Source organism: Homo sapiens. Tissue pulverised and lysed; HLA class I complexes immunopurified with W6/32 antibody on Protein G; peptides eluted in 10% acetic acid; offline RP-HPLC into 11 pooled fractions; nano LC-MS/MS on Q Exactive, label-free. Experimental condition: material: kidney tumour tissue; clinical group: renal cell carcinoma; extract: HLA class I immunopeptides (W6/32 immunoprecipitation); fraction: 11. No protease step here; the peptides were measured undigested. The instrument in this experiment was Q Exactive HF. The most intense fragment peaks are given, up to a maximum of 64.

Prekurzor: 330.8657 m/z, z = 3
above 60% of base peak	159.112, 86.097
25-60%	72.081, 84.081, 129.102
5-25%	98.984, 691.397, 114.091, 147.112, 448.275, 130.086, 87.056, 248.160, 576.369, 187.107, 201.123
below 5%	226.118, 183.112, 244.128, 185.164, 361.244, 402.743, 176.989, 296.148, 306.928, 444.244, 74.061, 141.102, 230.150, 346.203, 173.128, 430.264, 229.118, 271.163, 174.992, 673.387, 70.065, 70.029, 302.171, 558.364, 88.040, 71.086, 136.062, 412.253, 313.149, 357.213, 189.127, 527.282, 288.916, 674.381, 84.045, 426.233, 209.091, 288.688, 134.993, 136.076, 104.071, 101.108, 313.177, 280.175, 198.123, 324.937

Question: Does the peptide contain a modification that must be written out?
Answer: No modifications to list.

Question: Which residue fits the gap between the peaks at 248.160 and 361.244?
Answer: The spacing comes out at 113.084. That corresponds to leucine or isoleucine (L/I), residue mass 113.084.

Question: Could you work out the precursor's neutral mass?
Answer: 989.575 Da, from (m/z − 1.00728) × 3.

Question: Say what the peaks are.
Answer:
- 72.081: imm. V
- 74.061: y1++
- 84.081: imm. K-NH3
- 86.097: imm. L/I
- 88.040: imm. D
- 101.108: imm. K
- 129.102: y1-H2O
- 130.086: y1-NH3
- 147.112: y1
- 159.112: a2
- 173.128: internal SL-CO
- 183.112: internal SL-H2O
- 187.107: b2
- 201.123: internal SL
- 229.118: internal LD
- 230.150: y2-H2O
- 244.128: internal DK
- 248.160: y2
- 280.175: y5-NH3++
- 288.688: y5++
- 302.171: internal SLT
- 346.203: y6++
- 357.213: internal LDK
- 361.244: y3
- 402.743: y7++
- 430.264: y4-H2O
- 444.244: internal LDKS
- 448.275: y4
- 558.364: y5-H2O
- 576.369: y5
- 673.387: y6-H2O
- 691.397: y6

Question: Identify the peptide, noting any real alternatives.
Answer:
#1 SVLDKSLTK | 99%

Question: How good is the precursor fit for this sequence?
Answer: Theoretical m/z = 330.8658, thus error = -0.4 ppm.